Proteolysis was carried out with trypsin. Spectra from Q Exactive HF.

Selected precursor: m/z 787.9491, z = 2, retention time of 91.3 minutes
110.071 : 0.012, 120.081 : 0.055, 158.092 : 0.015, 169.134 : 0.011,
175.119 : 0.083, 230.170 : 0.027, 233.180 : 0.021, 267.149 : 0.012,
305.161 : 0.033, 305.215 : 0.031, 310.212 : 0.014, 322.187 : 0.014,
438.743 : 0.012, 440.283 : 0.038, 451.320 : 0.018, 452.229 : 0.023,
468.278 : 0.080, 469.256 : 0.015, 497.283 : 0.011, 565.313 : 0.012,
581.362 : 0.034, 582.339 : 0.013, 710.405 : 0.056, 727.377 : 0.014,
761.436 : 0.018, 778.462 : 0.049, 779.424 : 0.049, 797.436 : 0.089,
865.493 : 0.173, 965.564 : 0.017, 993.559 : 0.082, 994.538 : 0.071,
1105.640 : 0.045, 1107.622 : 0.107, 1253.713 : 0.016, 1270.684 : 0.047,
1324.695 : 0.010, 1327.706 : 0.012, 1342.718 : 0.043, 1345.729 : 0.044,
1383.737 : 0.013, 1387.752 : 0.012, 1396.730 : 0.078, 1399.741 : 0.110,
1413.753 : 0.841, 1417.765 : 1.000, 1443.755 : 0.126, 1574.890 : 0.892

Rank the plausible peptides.
(tmtpro)-YIESPVLFFR (prob. 0.99)

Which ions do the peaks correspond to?
precursor at 1574.890; y7 at 865.493; y9 at 1107.622; b4 at 797.436; y1 at 175.119; b6 at 993.559; b1 at 468.278; y8 at 994.538; b3 at 710.405; F immonium at 120.081; y6 at 778.462; a1 at 440.283; b2 at 581.362; y2-NH3 at 305.161; whole tag at 305.215; y3-NH3 at 452.229; y6-NH3 at 761.436; a6 at 965.564; b8 at 1253.713; y1-NH3 at 158.092; y3 at 469.256; y2 at 322.187; PVL internal at 310.212; y4 at 582.339; y4-NH3 at 565.313

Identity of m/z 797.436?
The ion observed at m/z 797.436 is b4. It represents the first 4 residues (YIES), charge 1+.

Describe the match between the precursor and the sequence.
With a calculated m/z of 787.9487, the error comes to +0.5 ppm.

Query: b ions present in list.
b1, b2, b3, b4, b6 and b8.